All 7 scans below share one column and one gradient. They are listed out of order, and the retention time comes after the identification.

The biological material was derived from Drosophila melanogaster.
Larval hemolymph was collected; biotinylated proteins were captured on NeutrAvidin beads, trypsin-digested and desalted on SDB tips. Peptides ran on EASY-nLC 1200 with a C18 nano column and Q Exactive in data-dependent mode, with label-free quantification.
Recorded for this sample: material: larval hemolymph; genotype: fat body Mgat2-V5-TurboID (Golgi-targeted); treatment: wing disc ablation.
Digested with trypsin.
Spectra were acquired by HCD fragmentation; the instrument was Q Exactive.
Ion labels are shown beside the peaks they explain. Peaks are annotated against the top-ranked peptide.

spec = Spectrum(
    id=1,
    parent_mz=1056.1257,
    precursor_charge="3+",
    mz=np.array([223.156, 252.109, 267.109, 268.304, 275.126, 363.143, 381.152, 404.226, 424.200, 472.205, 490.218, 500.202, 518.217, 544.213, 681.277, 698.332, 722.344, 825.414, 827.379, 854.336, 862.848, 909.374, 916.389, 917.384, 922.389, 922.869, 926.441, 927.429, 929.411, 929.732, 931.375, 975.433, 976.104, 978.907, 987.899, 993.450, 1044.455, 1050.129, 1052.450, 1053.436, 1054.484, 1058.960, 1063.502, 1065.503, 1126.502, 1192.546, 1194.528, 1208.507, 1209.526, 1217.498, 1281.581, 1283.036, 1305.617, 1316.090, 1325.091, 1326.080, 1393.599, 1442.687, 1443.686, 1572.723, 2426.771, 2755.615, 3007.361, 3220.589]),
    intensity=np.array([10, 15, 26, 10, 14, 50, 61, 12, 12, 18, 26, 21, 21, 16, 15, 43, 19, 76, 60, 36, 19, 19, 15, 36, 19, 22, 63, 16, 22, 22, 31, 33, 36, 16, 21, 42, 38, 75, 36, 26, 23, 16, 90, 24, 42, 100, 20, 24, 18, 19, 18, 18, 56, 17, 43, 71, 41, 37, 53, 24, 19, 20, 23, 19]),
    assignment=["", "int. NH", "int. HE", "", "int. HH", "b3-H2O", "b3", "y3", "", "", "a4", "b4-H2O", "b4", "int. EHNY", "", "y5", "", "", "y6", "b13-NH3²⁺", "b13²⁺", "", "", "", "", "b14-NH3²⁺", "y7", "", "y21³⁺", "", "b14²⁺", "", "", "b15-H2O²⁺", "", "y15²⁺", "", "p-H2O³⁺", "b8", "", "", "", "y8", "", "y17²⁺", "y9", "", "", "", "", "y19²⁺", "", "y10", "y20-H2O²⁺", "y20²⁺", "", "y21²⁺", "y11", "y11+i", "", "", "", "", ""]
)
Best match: ENHHSFYHEHNYEHIEHVEMYTQR (99%)
Elution time: 18.5 minutes

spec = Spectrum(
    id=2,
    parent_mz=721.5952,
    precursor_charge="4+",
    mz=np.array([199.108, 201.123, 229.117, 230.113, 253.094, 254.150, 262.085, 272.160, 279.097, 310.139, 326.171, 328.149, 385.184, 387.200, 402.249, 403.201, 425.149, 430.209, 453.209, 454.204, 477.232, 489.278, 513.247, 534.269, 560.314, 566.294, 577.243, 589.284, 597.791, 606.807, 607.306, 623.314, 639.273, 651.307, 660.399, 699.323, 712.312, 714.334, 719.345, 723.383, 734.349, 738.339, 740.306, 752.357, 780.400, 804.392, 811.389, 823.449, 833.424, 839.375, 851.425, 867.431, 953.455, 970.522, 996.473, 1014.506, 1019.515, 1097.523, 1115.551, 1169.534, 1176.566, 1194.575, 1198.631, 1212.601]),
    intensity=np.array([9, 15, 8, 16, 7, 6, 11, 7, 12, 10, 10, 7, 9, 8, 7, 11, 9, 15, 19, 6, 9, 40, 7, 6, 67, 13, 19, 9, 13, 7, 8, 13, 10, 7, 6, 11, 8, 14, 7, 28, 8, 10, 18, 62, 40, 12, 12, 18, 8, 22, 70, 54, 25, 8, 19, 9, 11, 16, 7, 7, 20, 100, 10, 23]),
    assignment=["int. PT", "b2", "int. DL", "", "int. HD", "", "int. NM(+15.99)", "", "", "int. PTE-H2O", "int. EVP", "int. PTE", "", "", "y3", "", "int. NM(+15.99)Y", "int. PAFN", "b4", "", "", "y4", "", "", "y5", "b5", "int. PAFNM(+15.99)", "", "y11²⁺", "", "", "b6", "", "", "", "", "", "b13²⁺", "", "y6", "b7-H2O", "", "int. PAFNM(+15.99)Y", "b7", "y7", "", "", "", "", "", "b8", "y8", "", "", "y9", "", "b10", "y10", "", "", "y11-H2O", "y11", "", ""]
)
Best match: LSHDLGEVPAFNM(+15.99)YVPTESGYASNLR (99%)
Elution time: 39.6 minutes

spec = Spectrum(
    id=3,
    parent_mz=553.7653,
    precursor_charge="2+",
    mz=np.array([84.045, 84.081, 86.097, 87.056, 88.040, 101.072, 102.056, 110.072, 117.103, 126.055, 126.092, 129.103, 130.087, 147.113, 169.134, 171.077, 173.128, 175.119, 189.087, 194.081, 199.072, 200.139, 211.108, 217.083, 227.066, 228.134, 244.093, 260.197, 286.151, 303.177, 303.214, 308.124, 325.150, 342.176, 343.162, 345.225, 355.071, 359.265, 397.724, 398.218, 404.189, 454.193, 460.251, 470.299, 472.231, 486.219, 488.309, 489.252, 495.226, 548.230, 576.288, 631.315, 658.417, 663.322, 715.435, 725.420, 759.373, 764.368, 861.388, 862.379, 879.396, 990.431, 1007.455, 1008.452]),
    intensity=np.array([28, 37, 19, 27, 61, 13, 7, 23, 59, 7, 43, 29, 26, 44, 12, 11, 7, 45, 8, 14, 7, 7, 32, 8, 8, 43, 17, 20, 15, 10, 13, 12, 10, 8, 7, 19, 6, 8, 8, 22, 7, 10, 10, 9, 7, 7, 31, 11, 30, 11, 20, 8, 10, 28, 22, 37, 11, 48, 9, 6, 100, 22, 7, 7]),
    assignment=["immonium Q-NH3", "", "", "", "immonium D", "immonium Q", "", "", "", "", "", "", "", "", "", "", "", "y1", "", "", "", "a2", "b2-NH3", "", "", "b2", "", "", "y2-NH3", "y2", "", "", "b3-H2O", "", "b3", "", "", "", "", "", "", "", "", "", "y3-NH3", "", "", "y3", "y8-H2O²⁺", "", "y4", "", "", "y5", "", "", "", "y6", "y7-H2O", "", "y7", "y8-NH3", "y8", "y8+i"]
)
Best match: VQDTSSWQR (99%)
Elution time: 12.8 minutes

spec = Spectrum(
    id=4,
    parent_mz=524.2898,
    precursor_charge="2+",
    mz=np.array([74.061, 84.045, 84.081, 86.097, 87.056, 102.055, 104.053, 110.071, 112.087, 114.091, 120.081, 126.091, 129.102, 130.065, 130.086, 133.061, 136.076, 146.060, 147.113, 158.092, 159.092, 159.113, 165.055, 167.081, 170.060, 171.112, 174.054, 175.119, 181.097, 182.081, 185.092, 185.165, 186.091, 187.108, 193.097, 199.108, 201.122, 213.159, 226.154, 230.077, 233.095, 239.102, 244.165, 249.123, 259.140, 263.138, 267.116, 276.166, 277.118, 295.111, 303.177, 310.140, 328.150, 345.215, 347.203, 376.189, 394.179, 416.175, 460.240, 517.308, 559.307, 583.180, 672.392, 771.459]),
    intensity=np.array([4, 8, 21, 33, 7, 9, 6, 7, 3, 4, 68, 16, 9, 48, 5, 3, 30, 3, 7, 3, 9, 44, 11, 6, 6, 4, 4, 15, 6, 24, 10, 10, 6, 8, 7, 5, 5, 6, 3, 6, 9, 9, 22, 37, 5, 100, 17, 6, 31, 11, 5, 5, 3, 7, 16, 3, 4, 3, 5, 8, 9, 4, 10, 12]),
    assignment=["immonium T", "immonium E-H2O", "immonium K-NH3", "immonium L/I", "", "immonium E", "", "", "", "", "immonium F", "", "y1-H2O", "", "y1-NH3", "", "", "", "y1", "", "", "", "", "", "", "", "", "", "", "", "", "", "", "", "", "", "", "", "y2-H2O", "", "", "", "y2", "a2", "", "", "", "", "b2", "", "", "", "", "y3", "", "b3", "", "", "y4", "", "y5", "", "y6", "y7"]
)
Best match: FEVIVDTPK (99%)
Elution time: 26.7 minutes

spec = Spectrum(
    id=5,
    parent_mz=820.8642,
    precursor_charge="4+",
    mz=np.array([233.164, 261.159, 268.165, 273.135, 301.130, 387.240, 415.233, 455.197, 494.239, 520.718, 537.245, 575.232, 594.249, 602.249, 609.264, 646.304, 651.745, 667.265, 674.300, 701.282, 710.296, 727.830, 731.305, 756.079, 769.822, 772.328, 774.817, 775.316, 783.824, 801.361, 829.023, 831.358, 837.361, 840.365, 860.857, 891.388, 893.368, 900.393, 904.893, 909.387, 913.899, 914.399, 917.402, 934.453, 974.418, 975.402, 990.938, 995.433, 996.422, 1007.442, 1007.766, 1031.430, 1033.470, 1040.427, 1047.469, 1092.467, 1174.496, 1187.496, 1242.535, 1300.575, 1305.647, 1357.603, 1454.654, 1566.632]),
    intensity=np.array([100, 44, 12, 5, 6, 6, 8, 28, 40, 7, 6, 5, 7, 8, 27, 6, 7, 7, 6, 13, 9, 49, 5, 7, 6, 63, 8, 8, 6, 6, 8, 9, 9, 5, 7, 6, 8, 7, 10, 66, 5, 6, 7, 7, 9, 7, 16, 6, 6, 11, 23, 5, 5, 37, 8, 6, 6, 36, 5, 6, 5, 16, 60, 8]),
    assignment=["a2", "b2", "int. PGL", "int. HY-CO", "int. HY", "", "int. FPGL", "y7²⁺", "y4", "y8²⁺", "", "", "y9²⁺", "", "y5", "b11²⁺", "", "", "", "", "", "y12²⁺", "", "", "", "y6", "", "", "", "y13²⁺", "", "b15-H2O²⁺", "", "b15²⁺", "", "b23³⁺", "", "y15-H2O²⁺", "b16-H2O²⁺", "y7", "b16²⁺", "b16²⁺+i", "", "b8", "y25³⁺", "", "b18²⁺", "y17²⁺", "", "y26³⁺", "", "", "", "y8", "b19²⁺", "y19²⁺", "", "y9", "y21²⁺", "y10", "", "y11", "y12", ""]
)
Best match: FIVNEGHHYGHGDESFPGLFMHYDTSMR (99%)
Elution time: 37.1 minutes

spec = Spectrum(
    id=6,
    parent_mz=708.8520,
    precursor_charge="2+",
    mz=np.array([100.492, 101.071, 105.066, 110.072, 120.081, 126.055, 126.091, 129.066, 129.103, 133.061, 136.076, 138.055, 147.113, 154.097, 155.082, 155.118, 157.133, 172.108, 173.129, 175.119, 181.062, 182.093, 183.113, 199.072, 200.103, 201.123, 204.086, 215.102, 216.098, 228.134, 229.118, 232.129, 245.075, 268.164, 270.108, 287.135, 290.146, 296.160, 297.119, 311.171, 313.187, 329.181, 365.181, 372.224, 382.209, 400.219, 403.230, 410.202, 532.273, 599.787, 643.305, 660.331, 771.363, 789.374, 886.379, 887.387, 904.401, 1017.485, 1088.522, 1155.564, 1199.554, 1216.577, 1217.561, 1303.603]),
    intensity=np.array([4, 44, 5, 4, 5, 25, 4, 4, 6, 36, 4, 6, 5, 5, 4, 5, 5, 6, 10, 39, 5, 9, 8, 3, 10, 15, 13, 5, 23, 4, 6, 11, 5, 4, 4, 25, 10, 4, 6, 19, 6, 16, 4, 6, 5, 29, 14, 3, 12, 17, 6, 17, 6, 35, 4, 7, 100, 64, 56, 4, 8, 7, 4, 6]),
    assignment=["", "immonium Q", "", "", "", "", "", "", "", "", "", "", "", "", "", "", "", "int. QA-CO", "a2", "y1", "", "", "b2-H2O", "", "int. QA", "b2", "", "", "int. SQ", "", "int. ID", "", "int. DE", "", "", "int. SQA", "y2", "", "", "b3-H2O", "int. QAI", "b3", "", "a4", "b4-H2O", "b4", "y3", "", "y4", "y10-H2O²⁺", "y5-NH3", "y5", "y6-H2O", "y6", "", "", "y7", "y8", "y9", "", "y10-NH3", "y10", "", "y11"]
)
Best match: LSQAIDEQELDR (99%)
Elution time: 20.4 minutes

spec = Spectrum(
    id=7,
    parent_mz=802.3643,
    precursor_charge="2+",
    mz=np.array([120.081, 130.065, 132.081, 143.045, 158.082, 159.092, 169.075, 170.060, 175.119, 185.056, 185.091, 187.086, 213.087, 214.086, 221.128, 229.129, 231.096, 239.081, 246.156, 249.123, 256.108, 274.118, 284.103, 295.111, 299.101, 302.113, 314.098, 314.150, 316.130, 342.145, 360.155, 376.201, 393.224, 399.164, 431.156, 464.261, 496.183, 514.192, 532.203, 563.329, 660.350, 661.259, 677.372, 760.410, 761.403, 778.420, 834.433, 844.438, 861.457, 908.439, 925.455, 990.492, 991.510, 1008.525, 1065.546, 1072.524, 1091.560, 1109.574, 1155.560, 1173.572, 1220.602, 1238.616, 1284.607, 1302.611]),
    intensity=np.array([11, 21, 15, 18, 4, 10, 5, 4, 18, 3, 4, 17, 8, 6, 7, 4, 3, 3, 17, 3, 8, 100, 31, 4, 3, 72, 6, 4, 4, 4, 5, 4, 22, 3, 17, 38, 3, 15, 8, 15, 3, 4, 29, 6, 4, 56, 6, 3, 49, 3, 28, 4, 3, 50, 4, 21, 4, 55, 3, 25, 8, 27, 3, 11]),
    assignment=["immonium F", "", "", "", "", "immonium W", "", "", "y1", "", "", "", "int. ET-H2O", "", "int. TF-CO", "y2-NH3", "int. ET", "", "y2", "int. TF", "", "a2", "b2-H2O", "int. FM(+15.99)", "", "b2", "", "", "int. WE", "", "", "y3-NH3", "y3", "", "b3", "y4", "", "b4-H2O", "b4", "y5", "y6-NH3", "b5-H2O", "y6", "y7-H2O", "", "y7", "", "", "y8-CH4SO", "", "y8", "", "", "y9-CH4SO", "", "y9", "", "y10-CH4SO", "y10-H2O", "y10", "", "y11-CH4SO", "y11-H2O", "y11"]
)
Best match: DWETFM(+15.99)TNVAFAR (99%)
Elution time: 40.0 minutes